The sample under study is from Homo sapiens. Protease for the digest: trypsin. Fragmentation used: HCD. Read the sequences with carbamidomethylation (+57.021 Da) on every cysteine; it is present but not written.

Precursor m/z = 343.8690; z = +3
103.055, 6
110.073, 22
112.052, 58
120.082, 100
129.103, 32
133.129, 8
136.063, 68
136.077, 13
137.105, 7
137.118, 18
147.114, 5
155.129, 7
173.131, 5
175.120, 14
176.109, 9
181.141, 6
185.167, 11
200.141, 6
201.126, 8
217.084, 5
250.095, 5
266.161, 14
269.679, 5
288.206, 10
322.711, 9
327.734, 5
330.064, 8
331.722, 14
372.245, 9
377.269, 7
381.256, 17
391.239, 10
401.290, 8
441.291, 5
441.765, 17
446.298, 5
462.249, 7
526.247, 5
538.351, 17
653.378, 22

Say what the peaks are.
175.120 [y1+ +R], 288.206 [y2+ +I], 401.290 [y3+ +L], 538.351 [y4+ +H], 269.679 [y4++], 653.378 [y5+ +D], 391.239 [y6++ +K], 441.765 [y7++ +T], 110.073 [immonium H], 120.082 [immonium F]

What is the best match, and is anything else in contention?
#1 FTKDHLIR, probability 99%

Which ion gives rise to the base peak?
m/z 120.082 is labelled immonium F, which refers to the immonium ion of phenylalanine.

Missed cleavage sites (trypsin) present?
It contains 1, located after K3.